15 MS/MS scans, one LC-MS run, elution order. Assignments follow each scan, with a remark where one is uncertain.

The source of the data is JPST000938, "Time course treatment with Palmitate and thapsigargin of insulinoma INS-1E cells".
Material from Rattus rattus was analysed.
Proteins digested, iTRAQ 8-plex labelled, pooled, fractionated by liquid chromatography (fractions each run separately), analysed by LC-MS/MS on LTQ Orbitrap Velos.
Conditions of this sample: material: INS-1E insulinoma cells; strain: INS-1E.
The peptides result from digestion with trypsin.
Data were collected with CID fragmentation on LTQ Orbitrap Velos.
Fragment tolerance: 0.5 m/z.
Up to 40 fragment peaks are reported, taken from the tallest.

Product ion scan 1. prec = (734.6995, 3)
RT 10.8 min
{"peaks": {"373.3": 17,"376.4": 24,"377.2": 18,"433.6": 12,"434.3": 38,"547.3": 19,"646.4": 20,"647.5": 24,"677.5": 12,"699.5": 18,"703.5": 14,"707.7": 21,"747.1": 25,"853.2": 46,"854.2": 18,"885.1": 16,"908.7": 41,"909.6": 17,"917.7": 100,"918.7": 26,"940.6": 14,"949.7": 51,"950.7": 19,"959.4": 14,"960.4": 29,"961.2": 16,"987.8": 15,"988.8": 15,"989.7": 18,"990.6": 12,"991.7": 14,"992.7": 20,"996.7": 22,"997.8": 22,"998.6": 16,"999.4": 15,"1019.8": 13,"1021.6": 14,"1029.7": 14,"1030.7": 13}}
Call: [iTRAQ8plex]-EM[Oxidation]EAQGGPSEDRGSK[iTRAQ8plex]
Match probability: 0.90
Modifications: an iTRAQ 8-plex tag on the N-terminus, oxidation on M2 and an iTRAQ 8-plex tag on K15
Formula: C75[13C]14H148N26[15N]2O34S
Protein: WD repeat domain 33 (Wdr33, A0ABK0M9S0)
Fragment assignments: 376.4 = y4++, 434.3 = b1, 647.5 = y10++, 747.1 = y12++, 885.1 = y14++

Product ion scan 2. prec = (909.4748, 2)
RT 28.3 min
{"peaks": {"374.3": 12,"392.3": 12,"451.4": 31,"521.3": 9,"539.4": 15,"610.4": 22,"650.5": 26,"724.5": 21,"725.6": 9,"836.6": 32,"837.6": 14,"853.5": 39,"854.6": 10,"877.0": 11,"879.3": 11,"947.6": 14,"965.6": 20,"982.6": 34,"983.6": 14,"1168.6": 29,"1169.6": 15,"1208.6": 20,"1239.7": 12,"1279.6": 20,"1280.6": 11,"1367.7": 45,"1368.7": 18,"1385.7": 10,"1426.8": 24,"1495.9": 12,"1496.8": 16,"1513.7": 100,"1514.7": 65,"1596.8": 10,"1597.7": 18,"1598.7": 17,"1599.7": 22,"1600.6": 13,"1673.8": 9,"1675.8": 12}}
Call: [iTRAQ8plex]-SFANEEGEAQK[iTRAQ8plex]
Match probability: 0.99
Modifications: an iTRAQ 8-plex tag on the N-terminus and an iTRAQ 8-plex tag on K11
Formula: C64[13C]14H124N20[15N]2O27
Fragment assignments: 392.3 = b1, 451.4 = y1, 521.3 = b2-H2O, 539.4 = b2, 610.4 = b3, 650.5 = y3, 724.5 = b4, 725.6 = b4 M+1, 836.6 = y5, 837.6 = y5 M+1, 853.5 = b5, 854.6 = b5 M+1, 947.6 = y6-H2O, 965.6 = y6, 982.6 = b6, 983.6 = b6 M+1, 1168.6 = b8, 1169.6 = b8 M+1, 1208.6 = y8, 1239.7 = b9, 1279.6 = y9, 1280.6 = y9 M+1, 1367.7 = b10, 1368.7 = b10 M+1, 1426.8 = y10

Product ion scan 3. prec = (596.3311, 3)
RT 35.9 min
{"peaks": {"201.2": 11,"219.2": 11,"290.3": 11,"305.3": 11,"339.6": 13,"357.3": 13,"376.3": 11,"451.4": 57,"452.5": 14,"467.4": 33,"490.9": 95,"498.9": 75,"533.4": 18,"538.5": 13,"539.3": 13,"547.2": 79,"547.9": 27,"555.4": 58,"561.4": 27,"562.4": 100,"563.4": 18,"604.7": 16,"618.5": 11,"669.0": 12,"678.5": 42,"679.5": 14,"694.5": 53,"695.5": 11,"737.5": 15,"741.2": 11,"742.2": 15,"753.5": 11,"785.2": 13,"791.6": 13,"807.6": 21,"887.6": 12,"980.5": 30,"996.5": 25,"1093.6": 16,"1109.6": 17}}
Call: [iTRAQ8plex]-FQDGDNILEK[iTRAQ8plex]
Match probability: 0.80
Next best: something else, 0.20
Fragment assignments: 451.4 = y1, 452.5 = y1 M+1, 547.2 = y7++, 547.9 = b7++, 562.4 = b2-H2O or y2-H2O, 604.7 = y8++ or b8++, 669.0 = b9++

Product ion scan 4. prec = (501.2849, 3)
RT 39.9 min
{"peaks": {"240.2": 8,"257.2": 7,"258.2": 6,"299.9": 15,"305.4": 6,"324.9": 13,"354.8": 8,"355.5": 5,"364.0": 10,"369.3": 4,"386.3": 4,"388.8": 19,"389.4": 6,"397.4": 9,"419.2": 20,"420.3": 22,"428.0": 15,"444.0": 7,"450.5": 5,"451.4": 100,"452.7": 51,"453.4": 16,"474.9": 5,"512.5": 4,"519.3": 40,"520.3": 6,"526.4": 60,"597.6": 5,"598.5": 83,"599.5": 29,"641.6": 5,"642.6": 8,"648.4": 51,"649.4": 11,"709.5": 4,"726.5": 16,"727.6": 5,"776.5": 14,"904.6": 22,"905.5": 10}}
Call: [iTRAQ8plex]-DVEQQFK[iTRAQ8plex]
Match probability: 0.99
Modifications: an iTRAQ 8-plex tag on the N-terminus and an iTRAQ 8-plex tag on K7
Formula: C53[13C]14H108N16[15N]2O20
Protein: DNA replication licensing factor MCM6 (Mcm6, A0ABK0L4H1)
Fragment assignments: 299.9 = y2++, 324.9 = b3++, 364.0 = y3++, 388.8 = b4++, 420.3 = b1, 428.0 = y4++, 444.0 = b5-H2O++, 451.4 = y1, 452.7 = b5++, 519.3 = b2, 520.3 = b2 M+1, 526.4 = b6++, 598.5 = y2, 599.5 = y2 M+1, 648.4 = b3, 649.4 = b3 M+1, 709.5 = y3-NH3, 726.5 = y3, 727.6 = y3 M+1, 776.5 = b4, 904.6 = b5, 905.5 = b5 M+1

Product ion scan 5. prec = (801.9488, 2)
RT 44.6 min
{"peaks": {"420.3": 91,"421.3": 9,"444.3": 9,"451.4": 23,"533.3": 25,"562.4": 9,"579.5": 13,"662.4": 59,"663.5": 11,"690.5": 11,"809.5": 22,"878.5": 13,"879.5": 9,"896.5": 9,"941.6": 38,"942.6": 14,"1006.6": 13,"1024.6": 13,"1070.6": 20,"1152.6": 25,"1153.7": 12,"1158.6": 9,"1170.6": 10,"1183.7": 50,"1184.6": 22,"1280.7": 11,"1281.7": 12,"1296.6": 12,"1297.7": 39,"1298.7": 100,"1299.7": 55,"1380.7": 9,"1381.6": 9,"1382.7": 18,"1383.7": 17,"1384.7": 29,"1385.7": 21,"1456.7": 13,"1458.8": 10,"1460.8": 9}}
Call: [iTRAQ8plex]-DLEFSQQK[iTRAQ8plex]
Match probability: 0.99
Modifications: an iTRAQ 8-plex tag on the N-terminus and an iTRAQ 8-plex tag on K8
Formula: C57[13C]14H115N17[15N]2O22
Protein: Splicing factor, arginine/serine-rich 14 (Predicted) (Sugp2, A6KA71)
Fragment assignments: 420.3 = b1, 421.3 = b1 M+1, 451.4 = y1, 533.3 = b2, 562.4 = y2-NH3, 579.5 = y2, 662.4 = b3, 663.5 = b3 M+1, 690.5 = y3-NH3, 809.5 = b4, 878.5 = b5-H2O, 879.5 = b5-H2O M+1, 896.5 = b5, 941.6 = y5, 942.6 = y5 M+1, 1024.6 = b6, 1070.6 = y6, 1152.6 = b7, 1153.7 = b7 M+1, 1183.7 = y7, 1184.6 = y7 M+1

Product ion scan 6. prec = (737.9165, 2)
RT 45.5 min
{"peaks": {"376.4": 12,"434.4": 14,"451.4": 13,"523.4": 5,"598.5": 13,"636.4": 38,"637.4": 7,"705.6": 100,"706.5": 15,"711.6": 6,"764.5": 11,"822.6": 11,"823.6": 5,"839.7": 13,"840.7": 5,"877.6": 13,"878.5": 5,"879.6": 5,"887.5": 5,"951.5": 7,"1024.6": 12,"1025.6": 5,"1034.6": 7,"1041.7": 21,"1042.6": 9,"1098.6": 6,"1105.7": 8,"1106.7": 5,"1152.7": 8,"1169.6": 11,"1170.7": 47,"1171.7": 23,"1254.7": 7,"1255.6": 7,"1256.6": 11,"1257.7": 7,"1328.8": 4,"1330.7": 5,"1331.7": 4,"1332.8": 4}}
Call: [iTRAQ8plex]-ESDQLFK[iTRAQ8plex]
Match probability: 0.99
Modifications: an iTRAQ 8-plex tag on the N-terminus and an iTRAQ 8-plex tag on K7
Formula: C52[13C]14H107N15[15N]2O20
Protein: Tetratricopeptide repeat domain 39C (Ttc39c, A0A0G2JXC8)
Fragment assignments: 434.4 = b1, 451.4 = y1, 598.5 = y2, 636.4 = b3, 637.4 = b3 M+1, 711.6 = y3, 764.5 = b4, 822.6 = y4-NH3, 823.6 = y4-NH3 M+1, 839.7 = y4, 840.7 = y4 M+1, 877.6 = b5, 878.5 = b5 M+1, 1024.6 = b6, 1025.6 = b6 M+1, 1041.7 = y6, 1042.6 = y6 M+1

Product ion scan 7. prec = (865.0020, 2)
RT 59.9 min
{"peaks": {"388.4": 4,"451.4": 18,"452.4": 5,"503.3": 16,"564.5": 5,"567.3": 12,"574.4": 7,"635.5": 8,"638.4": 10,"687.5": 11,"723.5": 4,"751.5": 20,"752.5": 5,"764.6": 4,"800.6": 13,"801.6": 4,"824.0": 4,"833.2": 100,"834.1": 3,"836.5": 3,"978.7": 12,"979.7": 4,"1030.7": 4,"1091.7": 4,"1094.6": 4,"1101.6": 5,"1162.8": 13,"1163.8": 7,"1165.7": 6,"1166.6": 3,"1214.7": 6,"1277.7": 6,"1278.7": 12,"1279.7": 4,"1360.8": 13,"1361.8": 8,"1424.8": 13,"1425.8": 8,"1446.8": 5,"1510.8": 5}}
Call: [iTRAQ8plex]-M[Oxidation]DAILTEAIK[iTRAQ8plex]
Match probability: 0.99
Modifications: an iTRAQ 8-plex tag on the N-terminus, oxidation on M1 and an iTRAQ 8-plex tag on K10
Formula: C62[13C]14H133N17[15N]2O23S
Protein: Heterochromatin protein 1-binding protein 3 (Hp1bp3, Q6P747)
Fragment assignments: 451.4 = y1, 452.4 = b1, 564.5 = y2, 567.3 = b2, 635.5 = y3, 638.4 = b3, 723.5 = a4, 751.5 = b4, 752.5 = b4 M+1, 764.6 = y4, 836.5 = a5, 978.7 = y6, 979.7 = y6 M+1, 1091.7 = y7, 1094.6 = b7, 1162.8 = y8, 1163.8 = y8 M+1, 1165.7 = b8, 1166.6 = b8 M+1, 1278.7 = b9, 1279.7 = b9 M+1

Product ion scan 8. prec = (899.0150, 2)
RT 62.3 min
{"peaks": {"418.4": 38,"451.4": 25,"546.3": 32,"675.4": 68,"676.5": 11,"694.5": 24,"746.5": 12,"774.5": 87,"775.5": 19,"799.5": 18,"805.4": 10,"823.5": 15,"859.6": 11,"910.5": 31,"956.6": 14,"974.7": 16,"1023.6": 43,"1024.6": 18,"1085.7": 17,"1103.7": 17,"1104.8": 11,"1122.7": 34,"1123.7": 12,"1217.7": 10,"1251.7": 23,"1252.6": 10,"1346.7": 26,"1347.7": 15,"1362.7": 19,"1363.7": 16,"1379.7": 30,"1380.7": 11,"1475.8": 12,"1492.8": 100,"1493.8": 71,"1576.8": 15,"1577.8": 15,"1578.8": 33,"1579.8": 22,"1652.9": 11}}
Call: [iTRAQ8plex]-LQEVLSENEK[iTRAQ8plex]
Match probability: 0.99
Modifications: an iTRAQ 8-plex tag on the N-terminus and an iTRAQ 8-plex tag on K10
Formula: C64[13C]14H133N19[15N]2O26
Fragment assignments: 418.4 = b1, 451.4 = y1, 546.3 = b2, 675.4 = b3, 694.5 = y3, 746.5 = a4, 774.5 = b4, 775.5 = b4 M+1, 805.4 = y4-H2O, 823.5 = y4, 859.6 = a5, 910.5 = y5, 956.6 = b6-H2O, 974.7 = b6, 1023.6 = y6, 1024.6 = y6 M+1, 1085.7 = b7-H2O, 1103.7 = b7, 1104.8 = b7 M+1, 1122.7 = y7, 1123.7 = y7 M+1, 1217.7 = b8, 1251.7 = y8, 1252.6 = y8 M+1, 1346.7 = b9, 1347.7 = b9 M+1, 1379.7 = y9, 1380.7 = y9 M+1

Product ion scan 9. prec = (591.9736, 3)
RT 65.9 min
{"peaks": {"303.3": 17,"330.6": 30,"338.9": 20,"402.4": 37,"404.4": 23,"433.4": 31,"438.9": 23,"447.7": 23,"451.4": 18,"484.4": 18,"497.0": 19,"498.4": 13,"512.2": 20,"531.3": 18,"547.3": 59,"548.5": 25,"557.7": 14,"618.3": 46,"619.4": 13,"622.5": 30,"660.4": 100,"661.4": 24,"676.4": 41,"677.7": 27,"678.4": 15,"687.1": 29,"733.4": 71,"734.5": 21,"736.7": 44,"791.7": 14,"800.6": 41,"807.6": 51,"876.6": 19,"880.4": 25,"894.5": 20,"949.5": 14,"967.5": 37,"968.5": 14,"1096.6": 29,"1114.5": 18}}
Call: [iTRAQ8plex]-QNLFSFDSEVQR
Match probability: 0.99
Modifications: an iTRAQ 8-plex tag on the N-terminus
Formula: C71[13C]7H120N21[15N]O25
Protein: Dedicator of cytokinesis 11 (Dock11, A0A0G2JV16)
Fragment assignments: 303.3 = y2, 402.4 = y3, 433.4 = b1, 484.4 = y8++, 531.3 = y4, 547.3 = b2, 548.5 = b2 M+1, 557.7 = y9++, 618.3 = y5, 619.4 = y5 M+1, 622.5 = b8++, 660.4 = b3, 661.4 = b3 M+1, 687.1 = b9++, 733.4 = y6, 734.5 = y6 M+1, 736.7 = b10++, 791.7 = b11-H2O++, 800.6 = b11++, 807.6 = b4, 876.6 = b5-H2O, 880.4 = y7, 894.5 = b5, 949.5 = y8-H2O, 967.5 = y8, 968.5 = y8 M+1, 1096.6 = y9-H2O, 1114.5 = y9

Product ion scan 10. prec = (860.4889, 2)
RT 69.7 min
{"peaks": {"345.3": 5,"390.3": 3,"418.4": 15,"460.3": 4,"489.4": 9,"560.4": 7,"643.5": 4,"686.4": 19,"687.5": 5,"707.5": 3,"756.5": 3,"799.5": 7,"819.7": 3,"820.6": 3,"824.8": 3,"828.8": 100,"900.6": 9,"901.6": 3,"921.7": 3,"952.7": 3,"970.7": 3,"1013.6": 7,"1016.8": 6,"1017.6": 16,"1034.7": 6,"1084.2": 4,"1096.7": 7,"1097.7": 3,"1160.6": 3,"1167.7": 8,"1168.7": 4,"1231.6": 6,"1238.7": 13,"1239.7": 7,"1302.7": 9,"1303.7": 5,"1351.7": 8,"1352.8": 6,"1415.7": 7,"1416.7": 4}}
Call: [iTRAQ8plex]-LAAM[Oxidation]LTLPEDVAR
Match probability: 0.90
Modifications: an iTRAQ 8-plex tag on the N-terminus and oxidation on M4
Formula: C68[13C]7H130N19[15N]O23S
Protein: [Pyruvate dehydrogenase [acetyl-transferring]]-phosphatase 2, mitochondrial (Pdp2, O88484)
Fragment assignments: 345.3 = y3, 390.3 = a1, 418.4 = b1, 460.3 = y4, 489.4 = b2, 560.4 = b3, 686.4 = y6, 687.5 = y6 M+1, 707.5 = b4, 799.5 = y7, 820.6 = b5, 900.6 = y8, 901.6 = y8 M+1, 921.7 = b6, 1013.6 = y9, 1016.8 = b7-H2O, 1034.7 = b7, 1160.6 = y10, 1231.6 = y11, 1302.7 = y12, 1303.7 = y12 M+1

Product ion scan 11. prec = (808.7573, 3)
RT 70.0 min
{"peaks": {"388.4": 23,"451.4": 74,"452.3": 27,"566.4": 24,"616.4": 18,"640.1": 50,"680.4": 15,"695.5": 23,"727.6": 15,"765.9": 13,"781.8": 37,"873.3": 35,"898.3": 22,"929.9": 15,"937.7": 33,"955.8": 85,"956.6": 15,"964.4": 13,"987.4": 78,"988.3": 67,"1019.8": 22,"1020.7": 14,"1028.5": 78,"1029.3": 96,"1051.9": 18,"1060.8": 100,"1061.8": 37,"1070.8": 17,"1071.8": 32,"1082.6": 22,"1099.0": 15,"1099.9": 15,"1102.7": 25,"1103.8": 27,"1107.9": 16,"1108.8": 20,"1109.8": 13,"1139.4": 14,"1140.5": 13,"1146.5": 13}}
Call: [iTRAQ8plex]-M[Oxidation]VEGFFDRGASIVEDK[iTRAQ8plex]
Match probability: 0.90
Modifications: an iTRAQ 8-plex tag on the N-terminus, oxidation on M1 and an iTRAQ 8-plex tag on K16
Formula: C93[13C]14H170N26[15N]2O33S
Protein: Glutamate dehydrogenase 1, mitochondrial (Glud1, P10860)
Fragment assignments: 451.4 = y1, 566.4 = y2, 640.1 = y9++, 680.4 = b3 or b9++, 695.5 = y3, 873.3 = y13++, 929.9 = b14++, 937.7 = y14++, 987.4 = y15++ or b15++, 1146.5 = b7

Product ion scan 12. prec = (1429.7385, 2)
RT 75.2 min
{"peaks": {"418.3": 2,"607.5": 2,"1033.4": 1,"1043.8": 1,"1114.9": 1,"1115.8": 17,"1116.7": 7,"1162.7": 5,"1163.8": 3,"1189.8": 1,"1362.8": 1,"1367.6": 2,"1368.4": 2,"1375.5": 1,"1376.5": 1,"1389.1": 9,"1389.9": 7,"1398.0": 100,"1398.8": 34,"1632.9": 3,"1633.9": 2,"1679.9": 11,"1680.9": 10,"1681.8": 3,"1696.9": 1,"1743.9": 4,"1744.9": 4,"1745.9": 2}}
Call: [iTRAQ8plex]-LPSERLDFSM[Oxidation]AEALNQEFLATR
Match probability: 0.60
Next best: something else, 0.40
Fragment assignments: 418.3 = b1, 607.5 = y5, 1115.8 = b7, 1116.7 = b7 M+1, 1162.7 = y10, 1163.8 = y10 M+1, 1362.8 = y12, 1679.9 = b12-NH3, 1680.9 = b12-NH3 M+1, 1696.9 = b12, 1743.9 = y15, 1744.9 = y15 M+1

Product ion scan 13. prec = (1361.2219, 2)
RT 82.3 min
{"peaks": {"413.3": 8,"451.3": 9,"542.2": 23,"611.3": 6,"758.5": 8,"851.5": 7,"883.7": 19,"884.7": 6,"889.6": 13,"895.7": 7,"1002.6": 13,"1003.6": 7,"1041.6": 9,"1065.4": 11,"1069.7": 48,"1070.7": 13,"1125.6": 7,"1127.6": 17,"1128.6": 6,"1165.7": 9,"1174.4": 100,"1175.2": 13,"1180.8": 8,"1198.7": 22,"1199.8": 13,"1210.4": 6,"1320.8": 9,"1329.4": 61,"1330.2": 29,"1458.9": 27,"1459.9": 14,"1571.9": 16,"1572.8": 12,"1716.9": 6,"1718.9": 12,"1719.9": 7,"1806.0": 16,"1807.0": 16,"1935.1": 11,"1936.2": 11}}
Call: [Acetyl]-M[Oxidation]NAPPAFESFLLFEGEK[iTRAQ8plex]K[iTRAQ8plex]
Match probability: 0.99
Modifications: acetylation on the N-terminus, oxidation on M1, an iTRAQ 8-plex tag on K17 and an iTRAQ 8-plex tag on K18
Formula: C112[13C]14H193N27[15N]2O35S
Protein: Polymerase (RNA) II (DNA directed) polypeptide J (Predicted) (Polr2j, A6J085)
Fragment assignments: 451.3 = y1, 883.7 = y2, 884.7 = y2 M+1, 1041.6 = y12++, 1069.7 = y4, 1070.7 = y4 M+1, 1125.6 = y14++, 1174.4 = y15++, 1180.8 = y5-H2O, 1198.7 = y5, 1199.8 = y5 M+1, 1458.9 = y7, 1459.9 = y7 M+1, 1571.9 = y8, 1572.8 = y8 M+1, 1718.9 = y9, 1719.9 = y9 M+1, 1806.0 = y10, 1807.0 = y10 M+1, 1935.1 = y11, 1936.2 = y11 M+1

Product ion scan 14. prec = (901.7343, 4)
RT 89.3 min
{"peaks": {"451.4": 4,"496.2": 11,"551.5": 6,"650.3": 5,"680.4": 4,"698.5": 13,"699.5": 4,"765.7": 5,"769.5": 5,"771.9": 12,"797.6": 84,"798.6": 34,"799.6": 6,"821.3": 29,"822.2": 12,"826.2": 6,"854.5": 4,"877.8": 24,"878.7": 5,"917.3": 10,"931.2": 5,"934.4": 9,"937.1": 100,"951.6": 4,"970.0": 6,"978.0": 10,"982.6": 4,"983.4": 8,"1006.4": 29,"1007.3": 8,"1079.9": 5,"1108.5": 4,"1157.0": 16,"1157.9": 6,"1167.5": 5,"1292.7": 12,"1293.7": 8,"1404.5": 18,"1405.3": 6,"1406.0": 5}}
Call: [iTRAQ8plex]-FVFVPGPEDPGFGSILPRPPLAESITQEFR
Match probability: 0.99
Modifications: an iTRAQ 8-plex tag on the N-terminus
Formula: C162[13C]7H255N40[15N]O46
Protein: DNA polymerase epsilon subunit (Pole2, D4ABZ5)
Fragment assignments: 451.4 = y3, 551.5 = b2, 680.4 = y5, 698.5 = b3, 699.5 = b3 M+1, 769.5 = a4, 771.9 = y21+++, 797.6 = b4, 798.6 = b4 M+1, 821.3 = y14++, 877.8 = y15++, 917.3 = b15-H2O++, 934.4 = y16++, 951.6 = b6, 978.0 = y17++, 982.6 = b16++, 1006.4 = y18++, 1079.9 = y19++, 1157.0 = y21++, 1292.7 = b9, 1293.7 = b9 M+1, 1404.5 = y26++

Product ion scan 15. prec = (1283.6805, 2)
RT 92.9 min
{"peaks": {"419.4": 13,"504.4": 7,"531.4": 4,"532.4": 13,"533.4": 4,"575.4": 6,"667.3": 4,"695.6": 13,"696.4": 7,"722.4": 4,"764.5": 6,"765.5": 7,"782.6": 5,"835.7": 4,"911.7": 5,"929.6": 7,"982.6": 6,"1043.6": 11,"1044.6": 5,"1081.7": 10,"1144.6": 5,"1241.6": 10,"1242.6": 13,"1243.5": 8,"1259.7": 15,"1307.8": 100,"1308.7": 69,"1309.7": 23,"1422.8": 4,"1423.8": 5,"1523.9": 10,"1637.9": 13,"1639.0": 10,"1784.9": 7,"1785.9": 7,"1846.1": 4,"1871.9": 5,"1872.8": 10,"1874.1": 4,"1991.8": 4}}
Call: [iTRAQ8plex]-NIYSFNTDPEVFLFLVSTR
Match probability: 0.99
Modifications: an iTRAQ 8-plex tag on the N-terminus
Formula: C113[13C]7H180N27[15N]O34
Protein: Proliferation-associated SNF2-like protein (Hells, M0R5Q8)
Fragment assignments: 419.4 = b1, 504.4 = a2, 532.4 = b2, 533.4 = b2 M+1, 575.4 = y5, 667.3 = a3, 695.6 = b3, 696.4 = b3 M+1, 722.4 = y6, 764.5 = b4-H2O, 765.5 = b4-NH3, 782.6 = b4, 835.7 = y7, 911.7 = b5-H2O, 929.6 = b5, 982.6 = y8, 1043.6 = b6, 1044.6 = b6 M+1, 1081.7 = y9, 1144.6 = b7, 1241.6 = b8-H2O, 1242.6 = b8-NH3, 1243.5 = b8-NH3 M+1, 1259.7 = b8, 1307.8 = y11, 1308.7 = y11 M+1, 1422.8 = y12, 1523.9 = y13, 1637.9 = y14, 1639.0 = y14 M+1, 1784.9 = y15, 1785.9 = y15 M+1, 1871.9 = y16